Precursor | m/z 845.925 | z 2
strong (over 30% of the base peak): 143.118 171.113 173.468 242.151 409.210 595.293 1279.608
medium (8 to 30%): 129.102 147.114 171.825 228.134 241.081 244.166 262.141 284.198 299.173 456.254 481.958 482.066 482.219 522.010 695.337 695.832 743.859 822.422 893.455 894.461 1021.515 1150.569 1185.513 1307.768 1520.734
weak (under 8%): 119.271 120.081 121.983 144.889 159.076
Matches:
1) AVLQEEQANLWFS(fo)K (confidence 0.90)
PTMs: formylation on S13
Chemical formula: C77H115N19O24
Monoisotopic mass: 1689.8362 Da
Backbone bonds with an ion: 11 of 13
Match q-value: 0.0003
Protein: pre-rRNA 2'-O-ribose RNA methyltransferase FTSJ3 (FTSJ3, Q8IY81)
Observed mass: 1689.835 Da
Order not fixed by the main ion series: A1-V2, N9-L10
Fragment annotation: 120.081 immonium F, 129.102 y1-H2O, 143.118 a2, 147.114 y1, 171.113 b2, 228.134 NL internal, 242.151 LQ internal, 262.141 y2, 284.198 b3, 299.173 ANL internal, 409.210 y3, 595.293 y4, 695.337 y11-H2O²⁺, 695.832 y11-NH3²⁺, 822.422 y6, 893.455 y7, 1021.515 y8, 1150.569 y9, 1279.608 y10, 1520.734 y12

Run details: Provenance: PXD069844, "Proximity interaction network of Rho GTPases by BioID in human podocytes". Sample source (organism): Homo sapiens. Conditions of this sample: material: immortalized podocytes, streptavidin pulldown; treatment: BioID bait Cdc42; genotype: wild type. The digesting enzyme was trypsin. Measured on Orbitrap Fusion.